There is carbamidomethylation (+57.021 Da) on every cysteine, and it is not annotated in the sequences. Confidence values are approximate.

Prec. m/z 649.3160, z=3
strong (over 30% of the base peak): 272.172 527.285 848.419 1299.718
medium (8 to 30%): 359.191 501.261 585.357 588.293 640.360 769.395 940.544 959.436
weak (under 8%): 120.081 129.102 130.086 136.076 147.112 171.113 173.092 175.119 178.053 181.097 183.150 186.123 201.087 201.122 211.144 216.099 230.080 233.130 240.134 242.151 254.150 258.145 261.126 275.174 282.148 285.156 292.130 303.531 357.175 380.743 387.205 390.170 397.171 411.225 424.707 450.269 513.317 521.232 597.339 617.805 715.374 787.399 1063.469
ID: [Gln->pyro-Glu]-QKPIFDM[Oxidation]KDESQIDPR
Estimated confidence: firm
Not ruled out: -
Modified residues: cyclisation to pyroglutamate on the N-terminus and oxidation on M7
Formula: C84H132N22O29S
Calculated mass: 1944.9251 Da
Explained intensity: 21%
Source protein: Succinate--CoA ligase [ADP-forming] subunit beta, mitochondrial (CHLRE_17g703700v5, A8IQ05)
Position in protein: 261-276
Residues the ladder does not order: Q1-K2, P3-I4, D6-K8, D9-E10, S11-D14
Assigned peaks: 272.172 (y(2)+); 959.436 (y(8)+); 240.134 (b(2)+); 715.374 (y(6)+); 175.119 (y(1)+); 597.339 (b(5)+); 357.175 (internal QID); 450.269 (b(4)+); 120.081 (immonium F)

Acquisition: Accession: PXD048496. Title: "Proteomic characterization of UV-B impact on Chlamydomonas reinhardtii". The biological source of the sample is Chlamydomonas reinhardtii. Cells disrupted with glass beads; membrane-enriched pellet solubilized in SDS/Laemmli, stacked in NuPAGE gel, in-gel trypsin digestion; nanoLC-MS/MS on a C18 column with 120-min gradient, Q Exactive HF, label-free. The sample: material: cells, membrane-enriched pellet; treatment: UV-B; time: 16 h; medium: High Salt Medium. Digestion protease: trypsin. Measured on Q Exactive HF.